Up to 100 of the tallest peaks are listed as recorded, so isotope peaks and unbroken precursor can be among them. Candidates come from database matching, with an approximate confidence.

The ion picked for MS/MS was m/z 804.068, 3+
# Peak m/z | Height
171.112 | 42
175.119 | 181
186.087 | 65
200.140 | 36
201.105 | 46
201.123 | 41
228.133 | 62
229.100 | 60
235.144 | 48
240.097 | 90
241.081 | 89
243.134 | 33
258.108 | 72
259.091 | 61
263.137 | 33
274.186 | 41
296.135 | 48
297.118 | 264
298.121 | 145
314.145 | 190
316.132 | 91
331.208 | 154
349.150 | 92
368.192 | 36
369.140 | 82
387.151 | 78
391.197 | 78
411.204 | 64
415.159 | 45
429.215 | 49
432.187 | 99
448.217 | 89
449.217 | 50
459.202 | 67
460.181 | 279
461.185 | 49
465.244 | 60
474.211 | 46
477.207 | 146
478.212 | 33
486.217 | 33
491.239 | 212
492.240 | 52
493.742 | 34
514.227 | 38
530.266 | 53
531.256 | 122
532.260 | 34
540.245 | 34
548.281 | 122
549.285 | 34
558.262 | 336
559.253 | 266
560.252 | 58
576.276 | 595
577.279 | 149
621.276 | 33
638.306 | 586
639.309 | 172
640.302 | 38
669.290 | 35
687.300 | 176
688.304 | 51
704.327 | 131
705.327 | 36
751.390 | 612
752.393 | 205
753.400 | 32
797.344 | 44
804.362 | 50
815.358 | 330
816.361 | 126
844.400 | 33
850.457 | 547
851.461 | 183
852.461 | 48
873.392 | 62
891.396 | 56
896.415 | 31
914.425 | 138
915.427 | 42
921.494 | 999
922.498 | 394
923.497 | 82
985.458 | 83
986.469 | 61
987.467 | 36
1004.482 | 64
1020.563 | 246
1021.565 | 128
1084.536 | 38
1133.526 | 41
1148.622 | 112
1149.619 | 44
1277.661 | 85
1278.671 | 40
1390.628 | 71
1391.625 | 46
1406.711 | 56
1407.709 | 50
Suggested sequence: QGQYVPMSIEEQVAVIFC[Carbamidomethyl]GVR, probability 99%
PTMs: carbamidomethylation on C18; Formula: C106H168N28O32S2; Calculated mass: 2409.1821 Da; Matched intensity: 84%; Order not fixed by the main ion series: Q1-G2, P6-S8
Ions assigned: 921.49 y8+, 751.39 y6+, 576.28 b5+, 638.31 y5+, 850.46 y7+, 922.50 y8+ iso1, 558.26 b5-H2O+, 460.18 b4-NH3+, 559.25 b5-NH3+, 297.12 b3-NH3+, 1020.56 y9+, 491.24 y4+, 752.39 y6+ iso1, 314.15 b3+, 851.46 y7+ iso1, 175.12 y1+, 687.30 internal PMSIEE, 639.31 y5+ iso1, 331.21 y3+, 577.28 b5+ iso1, 477.21 b4+, 298.12 internal PMS-H2O, 1021.57 y9+ iso1, 548.28 a5+, 1148.62 y10+, 349.15 internal GQY, 316.13 internal PMS, 240.10 internal EQ-H2O, 241.08 internal EE-H2O, 448.22 internal GQYV, 1277.66 y11+, 923.50 y8+ iso2, 369.14 internal EEQ-H2O, 387.15 internal EEQ, 391.20 internal QYV, 258.11 internal EQ, 1390.63 b12+, 459.20 b4-H2O+, 186.09 b2+, 1004.48 b9+, 873.39 b8-H2O+, 228.13 internal QV, 259.09 internal EE, 229.10 internal PM, 560.25 b5-NH3+ iso1, 1406.71 y12+, 891.40 b8+, 492.24 y4+ iso1, 688.30 internal PMSIEE iso1, 449.22 a4+, 1407.71 y12+ iso1, 429.22 internal PMSI, 461.19 b4-NH3+ iso1, 852.46 y7+ iso2, 296.14 b3-H2O+, 235.14 internal YV-CO, 474.21 y4-NH3+, 201.11 internal PM-CO, 1391.63 b12+ iso1, 1149.62 y10+ iso1, 171.11 internal VA, 201.12 internal SI, 1133.53 b10+, 274.19 y2+, 1278.67 y11+ iso1, 200.14 internal QV-CO, 549.29 a5+ iso1, 486.22 internal EEQV, 263.14 internal YV, 478.21 internal IFC[Carbamidomethyl]G, 243.13 internal IE, 621.28 y5-NH3+, 753.40 y6+ iso2

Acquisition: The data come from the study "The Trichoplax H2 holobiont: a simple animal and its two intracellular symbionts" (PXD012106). Source species: Trichoplax sp. H2. FASP digestion of pooled Trichoplax (10 or 30 animals), 0.8-3 ug peptide, nanoLC 75 cm C18 column with 460 min gradient, Q Exactive Plus. Proteolysis was carried out with trypsin. Fragmented using HCD.